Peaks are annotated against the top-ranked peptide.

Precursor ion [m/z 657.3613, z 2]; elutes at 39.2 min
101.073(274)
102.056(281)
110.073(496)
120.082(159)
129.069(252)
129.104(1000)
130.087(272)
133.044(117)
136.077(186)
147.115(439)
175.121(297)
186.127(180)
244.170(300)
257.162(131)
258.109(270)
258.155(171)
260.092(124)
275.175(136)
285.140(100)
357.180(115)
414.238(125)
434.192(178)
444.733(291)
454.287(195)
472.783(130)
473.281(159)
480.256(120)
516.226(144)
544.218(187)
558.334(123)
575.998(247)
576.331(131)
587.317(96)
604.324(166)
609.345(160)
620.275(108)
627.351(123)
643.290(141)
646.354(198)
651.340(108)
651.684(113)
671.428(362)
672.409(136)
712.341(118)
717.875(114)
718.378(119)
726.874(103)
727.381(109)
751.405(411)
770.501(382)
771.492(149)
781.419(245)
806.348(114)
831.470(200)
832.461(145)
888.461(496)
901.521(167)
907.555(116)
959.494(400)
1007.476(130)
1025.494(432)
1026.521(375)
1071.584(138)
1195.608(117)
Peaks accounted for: {"175.121": "y1", "558.334": "y5", "671.428": "y6", "770.501": "y7", "907.555": "y8", "454.287": "y8++", "260.092": "b3", "544.218": "b5", "643.290": "b6", "1026.521": "b10", "576.331": "y10-H2O++", "516.226": "a5", "110.073": "H immonium", "120.082": "F immonium"}
Suggested sequence: SGDFHVINGVLR, 99%
Molecular formula: C58H92N18O17
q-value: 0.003
Observed mass: 1312.708 Da
Stretches of unproven order: S1-D3, N8-V10

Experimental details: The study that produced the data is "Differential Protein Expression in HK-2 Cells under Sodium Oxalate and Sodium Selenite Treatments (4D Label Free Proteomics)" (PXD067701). Sampled organism(s): Homo sapiens. Conditions of this sample: strain: HK-2; material: cells. Proteolytic enzyme: trypsin. Instrument: Q Exactive (fragmentation by HCD).